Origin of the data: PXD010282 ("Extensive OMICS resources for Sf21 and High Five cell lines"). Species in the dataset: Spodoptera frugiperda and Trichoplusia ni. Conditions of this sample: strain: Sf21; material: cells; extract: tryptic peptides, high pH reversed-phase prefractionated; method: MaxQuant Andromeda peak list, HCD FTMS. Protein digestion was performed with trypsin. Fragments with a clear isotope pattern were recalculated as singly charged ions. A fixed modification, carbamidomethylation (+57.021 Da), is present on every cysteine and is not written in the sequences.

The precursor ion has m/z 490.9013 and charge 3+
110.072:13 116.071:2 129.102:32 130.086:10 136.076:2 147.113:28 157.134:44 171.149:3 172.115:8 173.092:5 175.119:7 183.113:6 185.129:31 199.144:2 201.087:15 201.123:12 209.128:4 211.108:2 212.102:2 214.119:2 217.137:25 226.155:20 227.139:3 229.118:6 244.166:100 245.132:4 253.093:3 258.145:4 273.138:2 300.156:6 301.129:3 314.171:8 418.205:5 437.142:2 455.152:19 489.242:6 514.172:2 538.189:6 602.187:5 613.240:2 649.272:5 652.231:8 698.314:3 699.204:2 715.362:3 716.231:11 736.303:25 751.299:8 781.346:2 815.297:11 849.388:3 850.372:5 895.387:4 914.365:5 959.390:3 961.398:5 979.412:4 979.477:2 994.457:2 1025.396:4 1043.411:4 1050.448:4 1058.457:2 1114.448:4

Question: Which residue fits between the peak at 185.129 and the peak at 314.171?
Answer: Gap: 129.042 | Match: glutamate (E) | Residue mass: 129.043

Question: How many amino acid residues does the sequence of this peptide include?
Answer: 13 residues in total.

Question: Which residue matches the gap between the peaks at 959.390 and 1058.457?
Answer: Gap of 99.067 observed, consistent with residue mass 99.068 for valine (V).

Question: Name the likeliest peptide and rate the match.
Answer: LAEVVNM(+15.99)HDSDPK (99%)

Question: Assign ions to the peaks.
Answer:
147.11  y1 +K
244.17  y2 +P
698.31  y6
959.39  y8 +NM(+15.99)
1058.46  y9 +V
185.13  b2 +LA
314.17  b3 +E
129.10  y1-H2O
130.09  y1-NH3
226.16  y2-H2O
227.14  y2-NH3
781.35  y7-CH4SO
895.39  y8-CH4SO
994.46  y9-CH4SO
157.13  a2
171.15  internal-VV-CO
173.09  internal-AE-CO
199.14  internal-VV
201.09  internal-AE
201.12  internal-EV-CO
211.11  internal-EV-H2O
214.12  internal-VN
229.12  internal-EV
253.09  internal-HD
300.16  internal-AEV
455.15  internal-HDSD
514.17  internal-NM(+15.99)HD
110.07  imm(H)

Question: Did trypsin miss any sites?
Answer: No missed cleavages.